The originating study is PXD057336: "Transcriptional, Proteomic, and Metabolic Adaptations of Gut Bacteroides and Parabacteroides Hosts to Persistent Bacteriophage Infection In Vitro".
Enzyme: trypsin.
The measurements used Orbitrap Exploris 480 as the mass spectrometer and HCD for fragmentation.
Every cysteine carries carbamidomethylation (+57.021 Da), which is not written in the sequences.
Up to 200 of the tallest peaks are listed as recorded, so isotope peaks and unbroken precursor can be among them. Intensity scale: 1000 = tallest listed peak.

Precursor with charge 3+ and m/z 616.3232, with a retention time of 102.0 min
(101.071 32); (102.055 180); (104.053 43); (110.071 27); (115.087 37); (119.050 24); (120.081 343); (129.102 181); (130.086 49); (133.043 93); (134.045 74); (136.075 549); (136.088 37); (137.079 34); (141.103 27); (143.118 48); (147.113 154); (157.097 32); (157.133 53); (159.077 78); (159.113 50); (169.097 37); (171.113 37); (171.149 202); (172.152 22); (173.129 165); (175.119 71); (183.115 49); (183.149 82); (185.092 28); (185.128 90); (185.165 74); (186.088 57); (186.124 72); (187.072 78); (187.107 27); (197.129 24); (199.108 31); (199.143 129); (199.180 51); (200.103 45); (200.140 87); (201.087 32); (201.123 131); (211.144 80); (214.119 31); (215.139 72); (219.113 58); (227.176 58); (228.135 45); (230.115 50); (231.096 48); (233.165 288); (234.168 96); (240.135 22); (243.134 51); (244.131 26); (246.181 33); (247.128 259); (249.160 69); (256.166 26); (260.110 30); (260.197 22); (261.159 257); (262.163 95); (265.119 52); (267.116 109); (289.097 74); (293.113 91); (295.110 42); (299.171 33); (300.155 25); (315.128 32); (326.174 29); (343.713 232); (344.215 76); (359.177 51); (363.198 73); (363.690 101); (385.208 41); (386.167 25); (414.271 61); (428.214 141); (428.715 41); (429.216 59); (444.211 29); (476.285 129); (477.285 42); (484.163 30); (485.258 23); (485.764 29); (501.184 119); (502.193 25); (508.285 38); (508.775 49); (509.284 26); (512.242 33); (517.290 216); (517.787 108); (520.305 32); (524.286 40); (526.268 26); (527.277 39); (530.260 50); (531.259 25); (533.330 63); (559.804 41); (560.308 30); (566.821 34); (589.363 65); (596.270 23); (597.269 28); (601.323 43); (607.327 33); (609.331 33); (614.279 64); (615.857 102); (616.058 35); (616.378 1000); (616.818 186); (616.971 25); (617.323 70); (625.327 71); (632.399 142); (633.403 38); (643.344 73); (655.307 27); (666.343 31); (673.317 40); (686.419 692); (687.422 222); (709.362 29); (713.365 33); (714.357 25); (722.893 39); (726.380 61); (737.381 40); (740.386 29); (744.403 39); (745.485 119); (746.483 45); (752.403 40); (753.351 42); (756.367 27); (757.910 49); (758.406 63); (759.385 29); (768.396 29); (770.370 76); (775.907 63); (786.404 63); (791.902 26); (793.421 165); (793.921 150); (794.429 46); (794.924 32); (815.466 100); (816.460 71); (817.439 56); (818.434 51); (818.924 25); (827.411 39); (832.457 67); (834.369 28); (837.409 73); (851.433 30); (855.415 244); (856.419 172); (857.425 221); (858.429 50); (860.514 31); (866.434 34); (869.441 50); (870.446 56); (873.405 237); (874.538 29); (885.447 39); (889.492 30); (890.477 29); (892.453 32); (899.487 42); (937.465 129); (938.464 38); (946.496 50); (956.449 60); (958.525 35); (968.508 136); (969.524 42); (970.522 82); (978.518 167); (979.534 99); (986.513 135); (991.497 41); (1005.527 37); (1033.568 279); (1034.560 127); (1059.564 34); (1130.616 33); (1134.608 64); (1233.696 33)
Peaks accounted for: 175.119 is y1 +R | 363.198 is y3 +ST | 476.285 is y4 +L | 589.363 is y5 +L | 686.419 is y6 +P | 343.713 is y6 2+ | 815.466 is y7 +E | 978.518 is y8 +Y | 1134.608 is y10 +GV | 1233.696 is y11 +V | 187.072 is b2 +DA | 501.184 is b5 +ENA | 614.279 is b6 +I | 770.370 is b8 +VG | 869.441 is b9 +V | 1059.564 is y9-H2O | 757.910 is y14-NH3 2+ | 484.163 is b5-NH3 | 596.270 is b6-H2O | 753.351 is b8-NH3 | 851.433 is b9-H2O | 159.077 is a2 | 256.166 is internal VGV | 299.171 is internal NAI | 315.128 is internal AEN | 386.167 is internal AENA | 428.214 is internal ENAI | 102.055 is immonium E | 136.075 is immonium Y | 137.079 is immonium Y isotope | 344.215 is y6 2+ isotope | 429.216 is internal ENAI isotope | 477.285 is y4 isotope | 687.422 is y6 isotope | 758.406 is y14-NH3 2+ isotope | 870.446 is b9 isotope
Match: DAENAIVGVYEPLLSTR
Confidence: confident
Molecular formula: C81H131N21O28
Share of listed intensity explained: 24%
Backbone bonds with an ion: 12 of 16
Source protein: RagB/SusD family nutrient uptake outer membrane protein (DWX27_13665, A0A3E4KX53)
Taxon: Bacteroides intestinalis
Residues whose order the peaks leave open: D1-A2, E3-A5, S15-T16